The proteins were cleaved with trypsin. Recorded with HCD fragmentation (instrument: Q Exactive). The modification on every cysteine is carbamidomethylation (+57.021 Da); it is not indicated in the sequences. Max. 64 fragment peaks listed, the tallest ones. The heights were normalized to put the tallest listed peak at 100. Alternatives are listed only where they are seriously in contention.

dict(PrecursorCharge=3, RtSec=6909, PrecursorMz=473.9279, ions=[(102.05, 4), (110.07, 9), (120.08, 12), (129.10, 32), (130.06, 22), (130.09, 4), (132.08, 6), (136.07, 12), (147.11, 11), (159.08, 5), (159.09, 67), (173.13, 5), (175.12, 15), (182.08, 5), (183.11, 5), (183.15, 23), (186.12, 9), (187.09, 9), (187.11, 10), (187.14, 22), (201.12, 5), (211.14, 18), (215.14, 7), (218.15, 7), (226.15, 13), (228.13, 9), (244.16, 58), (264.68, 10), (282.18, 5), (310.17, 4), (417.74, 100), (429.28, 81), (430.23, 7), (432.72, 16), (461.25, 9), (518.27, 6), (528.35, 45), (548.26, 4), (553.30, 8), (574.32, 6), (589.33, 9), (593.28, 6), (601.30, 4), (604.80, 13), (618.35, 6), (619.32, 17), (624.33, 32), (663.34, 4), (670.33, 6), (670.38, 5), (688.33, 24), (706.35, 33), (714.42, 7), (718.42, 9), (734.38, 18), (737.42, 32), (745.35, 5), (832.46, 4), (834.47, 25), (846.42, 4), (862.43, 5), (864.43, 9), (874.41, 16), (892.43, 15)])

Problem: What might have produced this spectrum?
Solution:
1. [Gln->pyro-Glu]-QVIHGTSWVGKPK | 0.99

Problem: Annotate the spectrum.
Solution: 429.28 y4, 159.09 imm. W, 244.16 y2, 528.35 y5, 706.35 b7, 129.10 y1-H2O, 688.33 b7-H2O, 619.32 b6, 874.41 b8-H2O, 892.43 b8, 226.15 y2-H2O, 147.11 y1, 264.68 y5++, 110.07 imm. H, 864.43 a8, 461.25 b4, 186.12 internal GK, 714.42 y6, 518.27 b5, 183.11 a2, 159.08 internal GT, 130.09 y1-NH3, 601.30 b6-H2O

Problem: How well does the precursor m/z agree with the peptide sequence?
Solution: With a calculated m/z of 473.9296, the error comes to -3.6 ppm.